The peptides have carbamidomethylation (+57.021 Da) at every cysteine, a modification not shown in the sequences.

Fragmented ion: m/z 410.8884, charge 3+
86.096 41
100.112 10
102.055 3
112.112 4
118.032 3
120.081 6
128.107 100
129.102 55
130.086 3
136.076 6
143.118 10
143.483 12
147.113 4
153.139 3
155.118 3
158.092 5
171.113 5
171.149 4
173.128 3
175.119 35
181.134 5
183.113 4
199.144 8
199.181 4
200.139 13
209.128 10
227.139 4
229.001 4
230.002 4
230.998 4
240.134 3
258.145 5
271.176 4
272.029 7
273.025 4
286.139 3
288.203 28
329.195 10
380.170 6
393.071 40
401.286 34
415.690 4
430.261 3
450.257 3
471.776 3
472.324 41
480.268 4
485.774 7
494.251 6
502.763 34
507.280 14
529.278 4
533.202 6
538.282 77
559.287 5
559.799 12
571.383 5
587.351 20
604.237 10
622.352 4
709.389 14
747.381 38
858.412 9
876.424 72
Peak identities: 175.119 [y1]; 288.203 [y2]; 401.286 [y3]; 472.324 [y4]; 587.351 [y5]; 747.381 [y6]; 876.424 [y7]; 502.763 [y8 2+]; 538.282 [y9 2+]; 227.139 [b2]; 380.170 [b6 2+]; 415.690 [b7 2+]; 158.092 [y1-NH3]; 271.176 [y2-NH3]; 858.412 [y7-H2O]; 494.251 [y8-NH3 2+]; 529.278 [y9-H2O 2+]; 209.128 [b2-H2O]; 128.107 [a1]; 199.144 [a2]; 200.139 [AK internal]; 240.134 [KE-H2O internal]; 258.145 [KE internal]; 533.202 [KECD internal]; 86.096 [imm L/I]; 102.055 [imm E]
Match: [Acetyl]-IAKECDALIR
Confidence: 0.85
Not ruled out: nothing close
Modifications: acetylation on the N-terminus
Chemical formula: C52H91N15O17S
Error: -0.4 ppm
Intensity explained: 67%
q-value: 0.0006
Protein's organism: Caenorhabditis elegans

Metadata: Species: Caenorhabditis elegans. Experimental condition: treatment: BS3 cross-linking; dose: 0.5 mM BS3; extract: in-gel trypsin digest of cross-linked bands. Protease used: trypsin. Analysis was carried out on Orbitrap Ascend.